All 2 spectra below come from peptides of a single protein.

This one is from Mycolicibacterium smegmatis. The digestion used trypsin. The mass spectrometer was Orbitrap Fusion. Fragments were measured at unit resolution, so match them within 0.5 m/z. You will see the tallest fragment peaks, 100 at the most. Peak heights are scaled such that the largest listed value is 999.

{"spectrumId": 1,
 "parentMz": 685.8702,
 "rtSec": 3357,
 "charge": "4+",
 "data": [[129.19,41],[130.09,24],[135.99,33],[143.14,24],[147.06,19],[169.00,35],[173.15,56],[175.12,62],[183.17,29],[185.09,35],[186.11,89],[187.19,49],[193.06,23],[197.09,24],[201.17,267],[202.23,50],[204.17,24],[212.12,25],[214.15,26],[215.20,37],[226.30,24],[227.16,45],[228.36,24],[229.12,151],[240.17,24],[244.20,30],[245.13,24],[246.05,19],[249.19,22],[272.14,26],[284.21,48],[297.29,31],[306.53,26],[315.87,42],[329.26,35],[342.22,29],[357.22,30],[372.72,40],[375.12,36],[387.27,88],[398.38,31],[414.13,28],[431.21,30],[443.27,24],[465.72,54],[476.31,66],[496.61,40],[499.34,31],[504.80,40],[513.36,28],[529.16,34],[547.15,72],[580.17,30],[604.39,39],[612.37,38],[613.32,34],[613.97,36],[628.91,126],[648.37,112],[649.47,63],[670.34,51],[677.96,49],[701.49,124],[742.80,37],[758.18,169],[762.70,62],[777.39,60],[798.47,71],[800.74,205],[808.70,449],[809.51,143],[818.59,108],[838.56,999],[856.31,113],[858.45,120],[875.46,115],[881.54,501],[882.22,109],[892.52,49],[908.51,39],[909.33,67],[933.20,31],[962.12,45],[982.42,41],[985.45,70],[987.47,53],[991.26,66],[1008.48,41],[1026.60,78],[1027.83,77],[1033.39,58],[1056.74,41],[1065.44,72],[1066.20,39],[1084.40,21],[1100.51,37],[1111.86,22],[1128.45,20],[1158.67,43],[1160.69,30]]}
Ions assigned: 175.12 = y1 +R | 476.31 = y4 +TLS | 648.37 = y6 +TA | 818.59 = y8 +GI | 1158.67 = y11 +PQD | 701.49 = y13^2 +SR | 758.18 = y14^2 +L | 808.70 = y15^2 +T | 858.45 = y16^2 +V | 800.74 = y22^3 | 838.56 = y23^3 +L | 881.54 = y24^3 +E | 229.12 = b2 +VE | 342.22 = b3 +L | 612.37 = b5 +NR | 1026.60 = b9 | 856.31 = b24^3 | 201.17 = a2
Top hit: VELNRPSETVTLSRPQDGITATLSR, 99%

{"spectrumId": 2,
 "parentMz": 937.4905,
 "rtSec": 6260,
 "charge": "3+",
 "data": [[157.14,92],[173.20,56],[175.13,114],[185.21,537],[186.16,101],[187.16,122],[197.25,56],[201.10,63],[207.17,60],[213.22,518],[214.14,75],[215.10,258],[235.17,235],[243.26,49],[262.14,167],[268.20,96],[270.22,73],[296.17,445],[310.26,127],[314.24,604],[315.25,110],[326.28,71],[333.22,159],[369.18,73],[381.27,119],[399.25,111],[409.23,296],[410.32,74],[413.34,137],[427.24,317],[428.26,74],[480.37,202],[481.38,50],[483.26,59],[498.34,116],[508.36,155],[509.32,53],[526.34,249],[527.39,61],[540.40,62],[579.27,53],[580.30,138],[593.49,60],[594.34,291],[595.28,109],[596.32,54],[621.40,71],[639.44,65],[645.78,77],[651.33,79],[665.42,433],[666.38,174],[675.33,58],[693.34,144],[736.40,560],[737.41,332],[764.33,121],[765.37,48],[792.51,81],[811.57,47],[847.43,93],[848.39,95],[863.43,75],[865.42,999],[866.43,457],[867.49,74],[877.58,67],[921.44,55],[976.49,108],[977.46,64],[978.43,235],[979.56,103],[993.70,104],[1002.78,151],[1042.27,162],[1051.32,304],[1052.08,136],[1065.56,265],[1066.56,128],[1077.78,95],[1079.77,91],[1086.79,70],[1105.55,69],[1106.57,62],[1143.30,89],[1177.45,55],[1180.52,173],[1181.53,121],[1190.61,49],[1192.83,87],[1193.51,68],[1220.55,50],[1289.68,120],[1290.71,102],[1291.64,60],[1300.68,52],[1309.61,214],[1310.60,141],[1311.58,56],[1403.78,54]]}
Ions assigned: 175.13 = y1 +R | 262.14 = y2 +S | 333.22 = y3 +A | 480.37 = y4 +F | 594.34 = y5 +N | 665.42 = y6 +A | 736.40 = y7 +A | 865.42 = y8 +E | 978.43 = y9 +I | 1065.56 = y10 +S | 1180.52 = y11 +D | 1309.61 = y12 +E | 1002.78 = y18^2 | 1051.32 = y19^2 +P | 1086.79 = y20^2 +A | 1143.30 = y21^2 +I | 1192.83 = y22^2 +V | 213.22 = b2 +VL | 314.24 = b3 +T | 427.24 = b4 +L | 526.34 = b5 +V | 639.44 = b6 +I | 1289.68 = b12 | 157.14 = y1-18 | 847.43 = y8-18 | 848.39 = y8-17 | 296.17 = b3-18 | 409.23 = b4-18 | 508.36 = b5-18 | 621.40 = b6-18 | 185.21 = a2 | 498.34 = a5 | 410.32 = b4-18+i | 428.26 = b4+i | 481.38 = y4+i | 509.32 = b5-18+i | 527.39 = b5+i | 595.28 = y5+i | 666.38 = y6+i | 737.41 = y7+i | 866.43 = y8+i | 979.56 = y9+i | 1066.56 = y10+i | 1181.53 = y11+i | 1290.71 = b12+i | 1310.60 = y12+i
Top hit: VLTLVIAPHTEDLVEDSIEAANFASR, 99%

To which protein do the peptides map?
Oxppcycle protein OpcA (opcA, I7G8F6).

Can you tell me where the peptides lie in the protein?
VLTLVIAPHTEDLVEDSIEAANFASR (32-57), VELNRPSETVTLSRPQDGITATLSR (234-258).

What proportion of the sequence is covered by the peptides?
Covered: 51 of 303 residues = 17%.